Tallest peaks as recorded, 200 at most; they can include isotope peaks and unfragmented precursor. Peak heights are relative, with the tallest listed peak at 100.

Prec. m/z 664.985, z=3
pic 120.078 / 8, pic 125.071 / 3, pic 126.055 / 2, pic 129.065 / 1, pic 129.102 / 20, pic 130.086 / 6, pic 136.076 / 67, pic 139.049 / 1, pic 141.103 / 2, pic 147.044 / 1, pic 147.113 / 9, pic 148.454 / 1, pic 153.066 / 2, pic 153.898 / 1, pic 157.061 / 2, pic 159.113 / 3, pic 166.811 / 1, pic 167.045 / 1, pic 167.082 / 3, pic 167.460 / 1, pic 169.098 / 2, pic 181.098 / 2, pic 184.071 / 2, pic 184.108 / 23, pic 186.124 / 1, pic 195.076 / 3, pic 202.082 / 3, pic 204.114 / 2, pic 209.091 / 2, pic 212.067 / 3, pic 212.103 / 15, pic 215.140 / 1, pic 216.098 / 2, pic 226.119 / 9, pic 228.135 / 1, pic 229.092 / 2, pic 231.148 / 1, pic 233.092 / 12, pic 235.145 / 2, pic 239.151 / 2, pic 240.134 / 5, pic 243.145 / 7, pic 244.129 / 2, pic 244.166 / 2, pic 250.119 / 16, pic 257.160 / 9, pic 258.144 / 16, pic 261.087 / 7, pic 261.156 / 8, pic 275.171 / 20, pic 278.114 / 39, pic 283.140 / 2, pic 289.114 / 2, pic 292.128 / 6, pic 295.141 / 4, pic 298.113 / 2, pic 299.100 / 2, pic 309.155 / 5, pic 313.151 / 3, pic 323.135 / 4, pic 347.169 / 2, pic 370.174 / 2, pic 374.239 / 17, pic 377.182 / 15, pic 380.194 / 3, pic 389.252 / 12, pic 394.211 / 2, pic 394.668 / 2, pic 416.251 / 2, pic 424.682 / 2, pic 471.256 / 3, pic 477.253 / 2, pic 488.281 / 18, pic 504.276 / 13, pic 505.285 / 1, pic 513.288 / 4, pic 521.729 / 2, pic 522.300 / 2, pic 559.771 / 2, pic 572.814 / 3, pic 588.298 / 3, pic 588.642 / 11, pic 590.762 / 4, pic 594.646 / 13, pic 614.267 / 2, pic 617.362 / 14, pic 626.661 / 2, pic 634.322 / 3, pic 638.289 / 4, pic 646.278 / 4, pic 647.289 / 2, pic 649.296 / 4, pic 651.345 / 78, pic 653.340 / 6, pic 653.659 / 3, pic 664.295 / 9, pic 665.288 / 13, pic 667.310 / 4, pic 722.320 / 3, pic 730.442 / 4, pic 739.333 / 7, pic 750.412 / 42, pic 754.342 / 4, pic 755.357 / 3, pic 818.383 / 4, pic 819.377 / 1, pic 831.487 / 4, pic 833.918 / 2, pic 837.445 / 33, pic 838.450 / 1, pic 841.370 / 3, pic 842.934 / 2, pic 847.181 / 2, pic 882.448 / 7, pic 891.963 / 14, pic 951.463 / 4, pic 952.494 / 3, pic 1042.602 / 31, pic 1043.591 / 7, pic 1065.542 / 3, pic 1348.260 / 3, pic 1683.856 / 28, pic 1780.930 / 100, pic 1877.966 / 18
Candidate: YNNKFSSSNNSVYNVQK, 0.99
Formula: C86H129N25O30
Theoretical neutral mass: 1991.9337 Da
Intensity explained: 46%
Bond coverage: 13 of 16
Source protein: Merozoite surface protein 1 (MSP1, Q8I0U8)
Precursor neutral mass: 1991.933 Da
Order not fixed by the main ion series: Y1-N2, N3-F5
Labelled peaks: y5 at 651.35, imm Y at 136.08, y6 at 750.41, b2 at 278.11, y7 at 837.45, y2 at 275.17, y1-H2O at 129.10, y4 at 488.28, y3 at 374.24, a2 at 250.12, y2-NH3 at 258.14, VYN internal at 377.18, y1 at 147.11, y2-H2O at 257.16, imm F at 120.08, b2-NH3 at 261.09, NK internal at 243.15, y1-NH3 at 130.09, b5 at 667.31, b6 at 754.34, y5-NH3 at 634.32, y9 at 1065.54, SN internal at 202.08, b7 at 841.37, y4-NH3 at 471.26, NN internal at 229.09, b9++ at 521.73, SSN internal at 289.11, SN-H2O internal at 184.07, VQ internal at 228.14, y7 13C at 838.45
Apparently also in the isolation window: NPPPANSGNTPNTLLDKNK [z=3] - b2 at 212.10, y2 at 261.16, b3 at 309.16, y3 at 389.25, y4 at 504.28, y5 at 617.36, y6 at 730.44, y7 at 831.49, y16 at 1683.86, y18 at 1877.97

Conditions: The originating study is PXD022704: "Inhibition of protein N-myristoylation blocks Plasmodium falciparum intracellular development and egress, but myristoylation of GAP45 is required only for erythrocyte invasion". The sample derives from Plasmodium falciparum 3D7. Proteins were subjected to digestion with trypsin. MS/MS acquired on Q Exactive.